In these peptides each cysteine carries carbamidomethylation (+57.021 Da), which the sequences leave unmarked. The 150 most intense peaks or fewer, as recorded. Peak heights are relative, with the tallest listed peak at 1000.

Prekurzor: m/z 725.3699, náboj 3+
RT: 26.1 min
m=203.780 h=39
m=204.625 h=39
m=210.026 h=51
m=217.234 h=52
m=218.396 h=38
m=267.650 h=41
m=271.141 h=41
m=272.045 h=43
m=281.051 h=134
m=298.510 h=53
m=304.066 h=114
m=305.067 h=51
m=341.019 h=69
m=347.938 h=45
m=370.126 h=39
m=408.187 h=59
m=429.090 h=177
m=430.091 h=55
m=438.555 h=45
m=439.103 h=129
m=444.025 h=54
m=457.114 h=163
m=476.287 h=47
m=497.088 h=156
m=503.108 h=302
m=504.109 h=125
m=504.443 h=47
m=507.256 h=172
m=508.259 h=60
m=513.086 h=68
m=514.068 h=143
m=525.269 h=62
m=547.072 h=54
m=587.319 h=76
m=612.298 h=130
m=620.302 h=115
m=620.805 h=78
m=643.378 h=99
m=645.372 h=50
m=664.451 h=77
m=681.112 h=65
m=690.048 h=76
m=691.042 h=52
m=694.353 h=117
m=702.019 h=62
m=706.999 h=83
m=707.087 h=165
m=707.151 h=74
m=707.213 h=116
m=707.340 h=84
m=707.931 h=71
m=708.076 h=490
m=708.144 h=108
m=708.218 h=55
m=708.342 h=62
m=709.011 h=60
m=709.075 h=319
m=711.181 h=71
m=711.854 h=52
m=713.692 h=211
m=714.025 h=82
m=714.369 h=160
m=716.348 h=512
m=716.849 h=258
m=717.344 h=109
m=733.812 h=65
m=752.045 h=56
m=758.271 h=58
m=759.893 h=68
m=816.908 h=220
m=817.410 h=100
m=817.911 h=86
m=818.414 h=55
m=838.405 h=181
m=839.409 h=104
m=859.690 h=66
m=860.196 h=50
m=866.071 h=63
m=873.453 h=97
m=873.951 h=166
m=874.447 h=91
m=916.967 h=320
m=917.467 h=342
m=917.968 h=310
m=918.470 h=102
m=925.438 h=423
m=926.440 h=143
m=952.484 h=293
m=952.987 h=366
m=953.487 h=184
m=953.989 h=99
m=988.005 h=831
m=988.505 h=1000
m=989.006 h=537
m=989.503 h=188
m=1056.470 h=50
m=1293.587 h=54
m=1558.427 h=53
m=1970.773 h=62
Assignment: AQAASLDSEQM(+15.99)RPLVVMSPK
Assignment confidence: weak
Next best: AQAASLDSEQMRPLVVM(+15.99)SPK, weak
Precursor neutral mass: 2173.088 Da
Fragment annotation for the first candidate: y18^2+ iso1 = 988.505, y18^2+ = 988.005, y18^2+ iso2 = 989.006, y17^2+ iso1 = 952.987, y16^2+ iso1 = 917.467, y16^2+ = 916.967, y16^2+ iso2 = 917.968, y17^2+ = 952.484, y14^2+ = 816.908, y18^2+ iso3 = 989.503, y17^2+ iso2 = 953.487, y15^2+ iso1 = 873.951, y16^2+ iso3 = 918.470, y14^2+ iso1 = 817.410, y17^2+ iso3 = 953.989, y15^2+ = 873.453, y15^2+ iso2 = 874.447, y14^2+ iso2 = 817.911, b6-NH3 = 525.269, y14^2+ iso3 = 818.414, b3 = 271.141

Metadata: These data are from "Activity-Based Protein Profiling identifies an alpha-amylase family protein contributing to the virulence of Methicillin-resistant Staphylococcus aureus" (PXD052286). The sample under study is from Staphylococcus aureus. Sample details: strain: USA300 JE2; material: cells; medium: tryptic soy agar with 100 mM MgCl2; time: 24 h growth; extract: streptavidin enrichment of probe-labelled proteins. Proteins were proteolysed with trypsin. Spectra were recorded on LTQ Orbitrap using CID fragmentation.